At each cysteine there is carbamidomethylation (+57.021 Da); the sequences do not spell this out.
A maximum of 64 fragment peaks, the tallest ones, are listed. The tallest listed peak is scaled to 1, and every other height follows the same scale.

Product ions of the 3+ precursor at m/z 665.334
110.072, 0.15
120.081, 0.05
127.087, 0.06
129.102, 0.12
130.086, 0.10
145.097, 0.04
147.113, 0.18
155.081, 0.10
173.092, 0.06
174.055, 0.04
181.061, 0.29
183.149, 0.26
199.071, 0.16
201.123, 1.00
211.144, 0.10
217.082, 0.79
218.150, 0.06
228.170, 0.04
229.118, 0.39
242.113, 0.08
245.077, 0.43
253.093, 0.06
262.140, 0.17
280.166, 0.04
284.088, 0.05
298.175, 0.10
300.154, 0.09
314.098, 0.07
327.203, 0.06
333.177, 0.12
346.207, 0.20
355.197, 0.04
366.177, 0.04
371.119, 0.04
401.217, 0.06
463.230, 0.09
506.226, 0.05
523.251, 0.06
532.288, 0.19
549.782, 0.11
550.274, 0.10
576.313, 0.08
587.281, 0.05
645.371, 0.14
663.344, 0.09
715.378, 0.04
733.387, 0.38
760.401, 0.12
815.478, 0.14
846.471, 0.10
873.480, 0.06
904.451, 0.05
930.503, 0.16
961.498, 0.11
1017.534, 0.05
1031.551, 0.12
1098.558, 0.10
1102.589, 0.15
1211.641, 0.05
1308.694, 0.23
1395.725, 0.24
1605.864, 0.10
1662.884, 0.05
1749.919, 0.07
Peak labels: imm H at 110.072 | internal-GP-CO at 127.087 | y1-H2O at 129.102 | y1-NH3 at 130.086 | y1 at 147.113 | internal-GP at 155.081 | internal-PI-CO at 183.149 | internal-IS at 201.123 | internal-PI at 211.144 | a2 at 217.082 | internal-DI at 229.118 | internal-SGP at 242.113 | b2 at 245.077 | internal-HD at 253.093 | y2 at 262.140 | internal-PIS-H2O at 280.166 | internal-PIS at 298.175 | b3-H2O at 314.098 | y3 at 333.177 | internal-SGPI at 355.197 | internal-LHD at 366.177 | b4-H2O at 371.119 | internal-PLW(kyn) at 401.217 | internal-PLHD at 463.230 | y4-NH3 at 506.226 | y4 at 523.251 | y9²⁺ at 549.782 | internal-PLHDI at 576.313 | internal-PLW(kyn)AD at 587.281 | internal-PISPLH at 645.371 | y6-H2O at 715.378 | y6 at 733.387 | y7 at 846.471 | y8 at 961.498 | y9 at 1098.558 | y10 at 1211.641 | y11 at 1308.694 | y12 at 1395.725 | y14 at 1605.864 | y15 at 1662.884 | y16 at 1749.919
Top hit: DESGPISPLHDIPLW(kyn)ADK (probable)
Share of listed intensity explained: 74% | Bonds covered: 14 of 17 | Precursor neutral mass: 1992.980 Da | Residues whose order the peaks leave open: D1-E2, P5-I6, P13-L14

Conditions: Species listed for the study: Spodoptera frugiperda and Trichoplusia ni. Conditions of this sample: strain: Sf21; material: cells; extract: tryptic peptides, high pH reversed-phase prefractionated; method: MaxQuant Andromeda peak list, HCD FTMS. The sample was digested using trypsin. Charge deconvolution was applied to those fragments whose charge was readable.